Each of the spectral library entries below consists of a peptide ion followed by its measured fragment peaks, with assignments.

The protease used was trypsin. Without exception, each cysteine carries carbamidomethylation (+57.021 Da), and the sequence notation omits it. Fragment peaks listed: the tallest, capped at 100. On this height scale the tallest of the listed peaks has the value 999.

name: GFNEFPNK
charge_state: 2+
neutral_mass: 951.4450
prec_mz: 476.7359
#Peak m/z	abundance	assignment
84.0894	76
87.0621	64
87.0701	23
89.0682	26
120.0888	999
129.1097	140
130.0929	61
147.1213	64
167.0891	46
171.0915	20
177.1092	653
184.1162	40
185.1002	46
195.0904	23
199.0823	32
205.1042	93
209.1017	75
212.0987	47
212.1138	303
213.0890	28
216.1015	53
216.1134	36
217.1006	24
217.1439	47
226.0878	61
226.1262	111
227.0833	43
230.1209	64
231.1200	29
243.1578	38
244.0991	195
244.1341	114
249.1311	20
253.1398	21	y4 2+
261.1608	335	y2
262.1253	22
269.0926	23
271.1463	35
272.1322	64
279.1563	55
286.1245	31
311.1162	20
319.1438	29	b3
322.1969	23
323.1781	93
323.1931	26
327.1537	34
328.1254	23
328.1400	29
329.1110	15
332.1403	32
339.1569	16
340.1983	41	y3-H2O
340.2102	47
341.1694	45
341.1895	122
346.1458	44
355.1490	20
356.1323	46
357.1154	38
357.6727	27
358.2138	842	y3
359.1777	26
360.1615	26
369.1220	37
373.1517	27	int. FNE-H2O
374.1306	53
377.1965	25
385.1413	22
385.1679	32
391.1643	58	int. FNE
391.1812	38
402.1767	20
403.1653	32
413.1572	16
421.2008	16
430.1732	18	b4-H2O
431.1544	17	b4-NH3
487.1914	11
487.2674	69	y4-H2O
488.2368	18
493.2332	15
502.2237	11
505.2579	32
505.2780	99	y4
505.2944	73
515.2650	14
519.2714	15
533.2240	11
550.2355	14
577.2343	21	b5-H2O
616.3137	46	y5-H2O
634.3206	32	y5
644.2925	11
714.3161	26
731.3105	43
731.3358	58	y6-NH3
731.3666	26
748.3530	99	y6
748.3925	27
Confidence in the match: 99%